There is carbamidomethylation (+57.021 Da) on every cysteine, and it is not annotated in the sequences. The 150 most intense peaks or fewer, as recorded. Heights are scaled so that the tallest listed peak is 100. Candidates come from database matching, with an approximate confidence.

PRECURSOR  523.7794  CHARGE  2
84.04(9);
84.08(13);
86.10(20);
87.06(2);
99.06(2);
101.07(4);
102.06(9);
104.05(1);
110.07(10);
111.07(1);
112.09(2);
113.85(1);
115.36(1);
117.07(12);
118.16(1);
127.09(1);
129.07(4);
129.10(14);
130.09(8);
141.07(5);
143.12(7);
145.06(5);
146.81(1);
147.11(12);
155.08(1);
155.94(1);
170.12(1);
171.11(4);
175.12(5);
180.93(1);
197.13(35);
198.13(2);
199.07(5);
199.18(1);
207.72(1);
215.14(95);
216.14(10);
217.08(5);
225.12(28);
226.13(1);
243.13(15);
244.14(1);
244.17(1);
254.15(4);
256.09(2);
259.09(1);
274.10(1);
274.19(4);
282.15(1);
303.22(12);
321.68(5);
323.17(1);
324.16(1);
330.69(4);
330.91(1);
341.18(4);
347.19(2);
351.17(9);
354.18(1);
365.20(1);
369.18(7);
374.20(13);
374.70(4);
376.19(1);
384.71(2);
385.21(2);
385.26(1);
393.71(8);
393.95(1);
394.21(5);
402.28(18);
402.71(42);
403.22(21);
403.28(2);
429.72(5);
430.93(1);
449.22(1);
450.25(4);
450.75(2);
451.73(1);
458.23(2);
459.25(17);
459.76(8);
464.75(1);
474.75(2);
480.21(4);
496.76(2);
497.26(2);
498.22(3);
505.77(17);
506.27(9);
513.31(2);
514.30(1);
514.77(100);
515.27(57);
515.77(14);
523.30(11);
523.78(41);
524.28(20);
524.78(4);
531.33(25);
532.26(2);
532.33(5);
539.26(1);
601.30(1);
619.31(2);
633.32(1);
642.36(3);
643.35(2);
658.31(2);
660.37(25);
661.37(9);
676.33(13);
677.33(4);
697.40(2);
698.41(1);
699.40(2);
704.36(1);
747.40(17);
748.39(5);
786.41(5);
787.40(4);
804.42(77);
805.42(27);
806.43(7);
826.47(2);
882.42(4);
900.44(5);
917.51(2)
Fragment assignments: y1 +K = 147.11 | y2 +R = 303.22 | y3 +V = 402.28 | y4 +E = 531.33 | y5 +E = 660.37 | y5^2+ = 330.69 | y6 +S = 747.40 | y6^2+ = 374.20 | y7 +G = 804.42 | y7^2+ = 402.71 | y8 +L = 917.51 | y8^2+ = 459.25 | b2 +EL = 243.13 | b8 = 900.44 | y1-H2O = 129.10 | y1-NH3 = 130.09 | y3-NH3 = 385.26 | y4-H2O = 513.31 | y4-NH3 = 514.30 | y5-H2O = 642.36 | y5-H2O^2+ = 321.68 | y6-H2O^2+ = 365.20 | y7-H2O = 786.41 | y7-H2O^2+ = 393.71 | y8-H2O^2+ = 450.25 | b2-H2O = 225.12 | b3-H2O = 282.15 | b4-H2O = 369.18 | b5-H2O = 498.22 | b8-H2O = 882.42 | a1 = 102.06 | a2 = 215.14 | precursor-H2O^2+ = 514.77 | precursor^2+ = 523.78 | internal GS-CO = 117.07 | internal LG-CO = 143.12 | internal GS = 145.06 | internal LG = 171.11 | internal SE-H2O = 199.07 | internal SE = 217.08 | internal GSE-H2O = 256.09 | internal EE = 259.09 | internal GSE = 274.10 | immonium E-H2O = 84.04 | immonium K-NH3 = 84.08 | immonium L/I = 86.10 | immonium R-NH3 = 112.09 | a2 isotope = 216.14 | b2-H2O isotope = 226.13 | b2 isotope = 244.14 | y6^2+ isotope = 374.70 | y7-H2O^2+ isotope = 394.21 | y7^2+ isotope = 403.22 | y8-H2O^2+ isotope = 450.75 | y8^2+ isotope = 459.76 | precursor-H2O^2+ isotope = 515.27 | precursor-H2O^2+ 2nd isotope = 515.77 | precursor^2+ isotope = 524.28 | precursor^2+ 2nd isotope = 524.78 | y4 isotope = 532.33 | y5 isotope = 661.37 | y7 isotope = 805.42 | y7 2nd isotope = 806.43
Plausible peptides:
  ELGSEEVRK (confidence 0.99)
PTMs: none
Mass error: +3.7 ppm
Backbone bonds with an ion: 8 of 8
Protein match: Zinc finger and BTB domain-containing protein 14 (ZBTB14, O43829)
Residues: 204-212
Order not fixed by the main ion series: none

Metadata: The sample under study is from Homo sapiens. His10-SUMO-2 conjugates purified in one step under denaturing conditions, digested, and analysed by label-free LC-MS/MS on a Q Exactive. Sample conditions: strain: U2OS; treatment: hydroxyurea; time: 2 h; extract: His10-SUMO-2 conjugate purification (denaturing). The protease here was trypsin. The data were collected using HCD fragmentation.